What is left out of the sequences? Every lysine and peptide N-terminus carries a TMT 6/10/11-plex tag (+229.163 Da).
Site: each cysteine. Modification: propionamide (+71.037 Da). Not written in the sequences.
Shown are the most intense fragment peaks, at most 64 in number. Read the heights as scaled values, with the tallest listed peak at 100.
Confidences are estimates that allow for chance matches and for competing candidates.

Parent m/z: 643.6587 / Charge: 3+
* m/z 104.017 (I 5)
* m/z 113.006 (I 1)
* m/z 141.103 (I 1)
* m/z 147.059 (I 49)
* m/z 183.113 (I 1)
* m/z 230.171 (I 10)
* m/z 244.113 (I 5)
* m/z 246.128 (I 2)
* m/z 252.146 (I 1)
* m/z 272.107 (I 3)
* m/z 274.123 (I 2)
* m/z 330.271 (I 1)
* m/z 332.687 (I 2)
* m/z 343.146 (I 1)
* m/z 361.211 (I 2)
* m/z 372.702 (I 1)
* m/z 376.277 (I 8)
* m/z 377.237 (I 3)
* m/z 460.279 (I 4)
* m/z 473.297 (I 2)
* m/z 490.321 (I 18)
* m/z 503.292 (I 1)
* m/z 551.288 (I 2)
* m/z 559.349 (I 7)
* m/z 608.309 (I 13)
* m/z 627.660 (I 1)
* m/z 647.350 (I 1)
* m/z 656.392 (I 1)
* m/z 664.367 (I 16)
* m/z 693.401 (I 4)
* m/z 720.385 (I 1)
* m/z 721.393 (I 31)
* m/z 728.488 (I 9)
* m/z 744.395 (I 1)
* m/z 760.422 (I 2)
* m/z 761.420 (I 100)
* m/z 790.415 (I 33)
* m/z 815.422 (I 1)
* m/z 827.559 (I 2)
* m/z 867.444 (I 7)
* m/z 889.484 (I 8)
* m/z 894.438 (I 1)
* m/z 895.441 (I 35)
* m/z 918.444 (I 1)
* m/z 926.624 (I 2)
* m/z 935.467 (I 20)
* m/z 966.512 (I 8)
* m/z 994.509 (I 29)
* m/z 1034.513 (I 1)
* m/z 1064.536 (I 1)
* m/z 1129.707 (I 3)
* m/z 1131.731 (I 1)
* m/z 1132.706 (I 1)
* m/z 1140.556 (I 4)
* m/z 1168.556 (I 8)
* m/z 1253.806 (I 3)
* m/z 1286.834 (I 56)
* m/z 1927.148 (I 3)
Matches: {"FCGLCVCPCNK": "99%"}
Elemental formula: C77[13C]8H139N19[15N]2O21S4 | Theoretical neutral mass: 1927.9546 Da | Mass error: -0.2 ppm | Explained intensity: 61% | Cleavages seen: 10 of 10 | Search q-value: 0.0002 | Protein: Synaptosomal-associated protein 25 (Snap25, P60879) | Residues the ladder does not order: none
Fragment matches: 230.17 -> intact tag, 244.11 -> int CP-CO, 246.13 -> int CV-CO, 272.11 -> int CP, 274.12 -> int CV, 332.69 -> y3²⁺, 372.70 -> y4-NH3²⁺, 376.28 -> y1, 377.24 -> b1, 473.30 -> y2-NH3, 490.32 -> y2, 551.29 -> b2, 608.31 -> b3, 664.37 -> y3, 693.40 -> a4, 721.39 -> b4, 744.40 -> y4-NH3, 761.42 -> y4, 867.44 -> a5, 895.44 -> b5, 918.44 -> y5-NH3, 935.47 -> y5, 966.51 -> a6, 994.51 -> b6, 1140.56 -> a7, 1168.56 -> b7

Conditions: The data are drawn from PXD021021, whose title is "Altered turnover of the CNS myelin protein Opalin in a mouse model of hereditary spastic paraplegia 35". Taxon: Mus musculus. The sample: material: brain myelin; mixed conditions: wild type and FA2H knockout at 6, 13 and 17 months. Proteolysis: trypsin. The mass spectrometer was LTQ Orbitrap Velos. Where isotope peaks gave a fragment's charge, it was converted to its singly charged m/z.